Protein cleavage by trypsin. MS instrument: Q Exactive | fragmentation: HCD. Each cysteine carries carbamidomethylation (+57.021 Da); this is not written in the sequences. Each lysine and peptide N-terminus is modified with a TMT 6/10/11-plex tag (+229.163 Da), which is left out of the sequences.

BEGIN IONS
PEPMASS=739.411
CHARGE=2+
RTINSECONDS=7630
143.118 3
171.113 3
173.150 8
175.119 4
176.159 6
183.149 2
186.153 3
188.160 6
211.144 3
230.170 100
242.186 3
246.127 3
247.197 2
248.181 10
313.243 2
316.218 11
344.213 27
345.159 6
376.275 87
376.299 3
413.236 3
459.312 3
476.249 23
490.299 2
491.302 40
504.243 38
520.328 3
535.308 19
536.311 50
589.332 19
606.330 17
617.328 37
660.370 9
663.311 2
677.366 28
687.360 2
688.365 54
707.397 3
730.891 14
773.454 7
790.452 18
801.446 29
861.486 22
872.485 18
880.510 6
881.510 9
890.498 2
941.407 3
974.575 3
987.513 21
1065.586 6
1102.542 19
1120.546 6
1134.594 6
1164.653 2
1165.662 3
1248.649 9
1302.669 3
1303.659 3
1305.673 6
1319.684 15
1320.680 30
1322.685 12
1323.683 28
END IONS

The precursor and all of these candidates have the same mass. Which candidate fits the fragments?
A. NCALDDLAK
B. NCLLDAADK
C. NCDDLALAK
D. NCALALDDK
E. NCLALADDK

It's E: NCLALADDK.

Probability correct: 99%
Ion assignments:
  376.275 y1
  491.302 y2
  606.330 y3
  677.366 y4
  790.452 y5
  861.486 y6
  974.575 y7
  1134.594 y8
  344.213 b1
  504.243 b2
  617.328 b3
  688.365 b4
  801.446 b5
  872.485 b6
  987.513 b7
  1102.542 b8
  316.218 a1
  476.249 a2
  589.332 a3
  660.370 a4
  773.454 a5
  730.891 p-NH3++
  345.159 int CLA
  230.170 intact tag